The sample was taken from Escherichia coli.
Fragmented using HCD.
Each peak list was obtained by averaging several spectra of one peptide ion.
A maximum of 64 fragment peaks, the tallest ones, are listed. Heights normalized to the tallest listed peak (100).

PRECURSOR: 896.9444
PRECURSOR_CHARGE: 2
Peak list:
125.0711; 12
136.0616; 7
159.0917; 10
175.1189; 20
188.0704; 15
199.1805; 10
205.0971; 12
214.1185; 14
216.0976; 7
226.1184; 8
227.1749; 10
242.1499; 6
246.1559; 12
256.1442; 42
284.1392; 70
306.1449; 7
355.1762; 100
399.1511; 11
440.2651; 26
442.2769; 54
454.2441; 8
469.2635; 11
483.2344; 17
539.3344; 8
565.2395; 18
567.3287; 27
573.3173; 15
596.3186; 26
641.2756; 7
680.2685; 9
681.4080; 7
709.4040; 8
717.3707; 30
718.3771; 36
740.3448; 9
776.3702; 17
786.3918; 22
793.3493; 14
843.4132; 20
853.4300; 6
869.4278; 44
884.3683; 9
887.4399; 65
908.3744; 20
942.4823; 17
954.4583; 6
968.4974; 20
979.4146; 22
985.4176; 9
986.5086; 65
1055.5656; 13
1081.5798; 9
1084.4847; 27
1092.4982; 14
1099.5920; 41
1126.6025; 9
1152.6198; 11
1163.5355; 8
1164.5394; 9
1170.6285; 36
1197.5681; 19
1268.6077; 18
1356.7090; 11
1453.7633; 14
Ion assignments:
- 175.12: y1+ +R
- 246.16: y2+ +A
- 442.28: y4+ +PV
- 573.32: y5+ +M
- 717.37: y7+ +GS
- 884.37: y8+ +S(+79.97)
- 985.42: y9+ +T
- 1084.48: y10+ +V
- 1197.57: y11+ +I
- 1268.61: y12+ +A
- 776.37: y14++ +PW
- 242.15: b3+ +AGI
- 596.32: b6+ +PWA
- 709.40: b7+ +I
- 786.39: y8-H3PO4+
- 887.44: y9-H3PO4+
- 986.51: y10-H3PO4+
- 1099.59: y11-H3PO4+
- 1170.63: y12-H3PO4+
- 1356.71: y13-H3PO4+
- 1453.76: y14-H3PO4+
- 681.41: a7+
- 256.14: internal PW-CO
- 284.14: internal PW
- 355.18: internal PWA
- 454.24: internal GIPW
- 567.33: internal PWAIV
- 159.09: W immonium
Best match: AGIPWAIVTS(+79.97)GSMPVAR (confidence 95%)
Mods: phosphorylation on S10
Monoisotopic mass: 1791.8743 Da
From protein: Hexitol phosphatase A (hxpA, P77625)
Organism: Escherichia coli